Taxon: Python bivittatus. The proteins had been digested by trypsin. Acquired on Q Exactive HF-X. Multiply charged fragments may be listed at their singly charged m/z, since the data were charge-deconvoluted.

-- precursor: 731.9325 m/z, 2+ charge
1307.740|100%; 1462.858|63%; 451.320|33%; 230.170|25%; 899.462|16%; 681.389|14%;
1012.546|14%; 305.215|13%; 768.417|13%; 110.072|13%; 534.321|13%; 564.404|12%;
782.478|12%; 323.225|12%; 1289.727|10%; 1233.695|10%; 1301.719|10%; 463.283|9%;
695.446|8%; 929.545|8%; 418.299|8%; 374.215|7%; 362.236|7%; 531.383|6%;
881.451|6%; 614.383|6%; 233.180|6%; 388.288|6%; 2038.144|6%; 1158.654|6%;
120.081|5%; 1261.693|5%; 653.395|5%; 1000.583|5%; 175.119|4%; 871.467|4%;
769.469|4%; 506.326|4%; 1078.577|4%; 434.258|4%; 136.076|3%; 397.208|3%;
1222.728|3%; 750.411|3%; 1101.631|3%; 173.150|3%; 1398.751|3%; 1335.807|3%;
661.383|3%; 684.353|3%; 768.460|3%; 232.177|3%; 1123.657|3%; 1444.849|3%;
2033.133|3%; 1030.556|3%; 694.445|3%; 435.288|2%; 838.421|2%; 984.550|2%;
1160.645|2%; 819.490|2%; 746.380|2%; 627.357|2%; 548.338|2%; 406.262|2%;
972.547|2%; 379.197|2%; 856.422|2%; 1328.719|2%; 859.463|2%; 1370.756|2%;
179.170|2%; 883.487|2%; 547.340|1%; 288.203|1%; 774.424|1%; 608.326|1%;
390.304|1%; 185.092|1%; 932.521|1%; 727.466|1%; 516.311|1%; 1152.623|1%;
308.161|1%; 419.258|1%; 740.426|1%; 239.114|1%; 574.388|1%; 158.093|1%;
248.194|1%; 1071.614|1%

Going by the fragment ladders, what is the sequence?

Neutral precursor mass: 1461.850 Da, from m/z 731.9325 at charge 2+.

y ions: C-terminus first, starting mass water plus a proton (19.018):
y1 451.320: +432.302 = K(+304.21)
y2 564.404: +113.084 = L/I
y3 695.446: +131.042 = M
y4 782.478: +87.032 = S
y5 929.545: +147.067 = F
y6 1000.583: +71.038 = A
y7 1101.631: +101.048 = T
From the last y ion to the intact peptide (MH+): 361.23 = G with the terminal +304.21

Series: b; read from: N-terminus; start: a proton (1.007):
b1 362.236: +361.229 = G with the terminal +304.21
b2 463.283: +101.047 = T
b3 534.321: +71.038 = A
b4 681.389: +147.068 = F
b5 768.417: +87.028 = S
b6 899.462: +131.045 = M
b7 1012.546: +113.084 = L/I
Whole peptide (MH+, less water) minus the last b ion: 432.30 = K(+304.21)

Spectrum assigned to (+304.21)-GTAFSMLK(+304.21) (calc. 1461.851 Da). The ladders do not distinguish L from I.

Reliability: secure, 99%
Peak annotations:
120.081 F immonium
305.215 whole tag
362.236 b1
435.288 a2
451.320 y1
463.283 b2
506.326 a3
516.311 b3-H2O
534.321 b3
564.404 y2
653.395 a4
681.389 b4
695.446 y3
740.426 a5
750.411 b5-H2O
768.417 b5
782.478 y4
871.467 a6
881.451 b6-H2O
899.462 b6
929.545 y5
984.550 a7
1000.583 y6
1012.546 b7
1101.631 y7
1462.858 precursor